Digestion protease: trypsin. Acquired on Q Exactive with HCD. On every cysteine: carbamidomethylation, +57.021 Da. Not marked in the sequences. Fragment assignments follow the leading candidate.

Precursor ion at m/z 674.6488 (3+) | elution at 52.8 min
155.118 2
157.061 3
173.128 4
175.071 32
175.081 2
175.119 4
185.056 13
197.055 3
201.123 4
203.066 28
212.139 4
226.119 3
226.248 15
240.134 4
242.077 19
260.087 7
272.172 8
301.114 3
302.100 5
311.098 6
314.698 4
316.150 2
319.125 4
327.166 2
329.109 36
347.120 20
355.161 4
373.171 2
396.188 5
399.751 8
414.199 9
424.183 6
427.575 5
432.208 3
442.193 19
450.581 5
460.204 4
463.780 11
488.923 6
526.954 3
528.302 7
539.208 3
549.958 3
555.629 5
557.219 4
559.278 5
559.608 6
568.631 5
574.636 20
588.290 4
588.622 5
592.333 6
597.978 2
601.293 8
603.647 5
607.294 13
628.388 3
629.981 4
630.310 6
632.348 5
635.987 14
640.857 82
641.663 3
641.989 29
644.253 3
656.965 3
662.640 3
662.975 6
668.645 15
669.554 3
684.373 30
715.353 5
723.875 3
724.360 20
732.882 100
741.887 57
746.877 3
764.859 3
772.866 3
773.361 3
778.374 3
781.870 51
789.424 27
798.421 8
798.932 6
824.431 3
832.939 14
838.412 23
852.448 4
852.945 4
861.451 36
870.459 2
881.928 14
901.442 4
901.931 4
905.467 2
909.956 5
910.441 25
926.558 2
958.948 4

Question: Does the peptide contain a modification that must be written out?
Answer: Yes, this peptide carries phosphorylation on S7.

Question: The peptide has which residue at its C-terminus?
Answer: The residue is arginine (R).

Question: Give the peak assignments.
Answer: 175.119 = y1 +R | 272.172 = y2 +P | 628.388 = y5 +TVR | 314.698 = y5++ | 399.751 = y7++ +GL | 926.558 = y8 +Q | 463.780 = y8++ | 528.302 = y9++ +E | 592.333 = y10++ +Q | 640.857 = y11++ +P | 724.360 = y12++ +S(ph) | 781.870 = y13++ +D | 838.412 = y14++ +I | 881.928 = y15++ +S | 588.290 = y15+++ | 910.441 = y16++ +G | 607.294 = y16+++ | 203.066 = b2 +DS | 260.087 = b3 +G | 347.120 = b4 +S | 460.204 = b5 +I | 632.348 = y11-NH3++ | 715.353 = y12-H2O++ | 732.882 = y13-H3PO4++ | 772.866 = y13-H2O++ | 773.361 = y13-NH3++ | 789.424 = y14-H3PO4++ | 832.939 = y15-H3PO4++ | 861.451 = y16-H3PO4++ | 901.442 = y16-H2O++ | 901.931 = y16-NH3++ | 185.056 = b2-H2O | 242.077 = b3-H2O | 329.109 = b4-H2O | 442.193 = b5-H2O | 557.219 = b6-H2O | 644.253 = b7-H3PO4 | 175.071 = a2 | 319.125 = a4 | 432.208 = a5 | 641.989 = parent-H3PO4+++ | 668.645 = parent-H2O+++ | 173.128 = int(SI-CO) | 201.123 = int(SI) | 226.119 = int(PQ) | 316.150 = int(SID) | 355.161 = int(PQE) | 373.171 = int(GSID) | 588.622 = y15+++ M+1

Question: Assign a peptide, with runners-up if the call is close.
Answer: DSGSIDS(ph)PQEQGLTVRPR
Chance of being right: 0.99